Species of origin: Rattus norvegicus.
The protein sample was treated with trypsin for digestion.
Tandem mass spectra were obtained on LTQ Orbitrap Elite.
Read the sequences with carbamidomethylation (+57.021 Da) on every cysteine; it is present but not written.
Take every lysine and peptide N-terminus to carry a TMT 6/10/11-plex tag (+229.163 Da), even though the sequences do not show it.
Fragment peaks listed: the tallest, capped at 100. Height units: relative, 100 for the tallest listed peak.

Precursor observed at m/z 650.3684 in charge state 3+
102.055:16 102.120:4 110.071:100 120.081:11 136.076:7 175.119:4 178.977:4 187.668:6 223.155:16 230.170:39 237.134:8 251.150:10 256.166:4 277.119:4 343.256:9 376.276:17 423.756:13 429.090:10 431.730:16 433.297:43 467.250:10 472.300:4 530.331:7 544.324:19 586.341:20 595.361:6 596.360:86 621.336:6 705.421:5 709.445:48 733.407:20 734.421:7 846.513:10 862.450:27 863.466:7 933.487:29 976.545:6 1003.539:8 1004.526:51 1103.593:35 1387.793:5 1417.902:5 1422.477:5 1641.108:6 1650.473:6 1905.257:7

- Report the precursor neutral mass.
  Applying (m/z − 1.00728) × 3 yields 1948.083 Da.

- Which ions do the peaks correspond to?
    376.276 y1 +K
  433.297 y2 +G
  596.360 y3 +Y
  709.445 y4 +L
  423.756 y5 2+ +H
  544.324 y8 2+ +AAV
  343.256 b1 +L
  472.300 b2 +E
  586.341 b3 +N
  733.407 b4 +F
  862.450 b5 +E
  933.487 b6 +A
  1004.526 b7 +A
  1103.593 b8 +V
  223.155 int HL-CO
  237.134 int VH
  251.150 int HL
  277.119 int FE
  102.055 imm. E
  110.071 imm. H
  120.081 imm. F
  136.076 imm. Y
  230.170 cleaved tag

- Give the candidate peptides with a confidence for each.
  LENFEAAVHLYGK (0.99)